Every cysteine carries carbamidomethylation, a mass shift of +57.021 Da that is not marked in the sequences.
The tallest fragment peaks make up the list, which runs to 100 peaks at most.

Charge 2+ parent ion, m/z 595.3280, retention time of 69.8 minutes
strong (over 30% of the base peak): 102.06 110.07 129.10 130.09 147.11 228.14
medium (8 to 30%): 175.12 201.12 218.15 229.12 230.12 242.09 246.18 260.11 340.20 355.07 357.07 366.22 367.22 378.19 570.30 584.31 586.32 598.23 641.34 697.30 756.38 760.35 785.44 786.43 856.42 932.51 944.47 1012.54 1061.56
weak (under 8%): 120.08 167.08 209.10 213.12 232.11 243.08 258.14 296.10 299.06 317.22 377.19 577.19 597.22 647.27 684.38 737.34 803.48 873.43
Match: KEEEMLLAVK (firm)
Chemical formula: C52H92N12O17S
Share of listed intensity explained: 44%
Precursor neutral mass: 1188.641 Da
Order not shown by the fragments: E4-M5
Annotation: 102.06 E immonium | 129.10 y_1-H2O | 130.09 y_1-NH3 | 147.11 y_1 | 246.18 y_2 | 258.14 b_2 | 317.22 y_3 | 586.32 prec-H2O^2 | 647.27 b_5 | 760.35 b_6 | 786.43 y_7-NH3 | 803.48 y_7 | 856.42 b_7-NH3 | 873.43 b_7 | 932.51 y_8 | 944.47 b_8 | 1061.56 y_9

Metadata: Enzyme used for proteolysis: trypsin. Spectra from Q Exactive.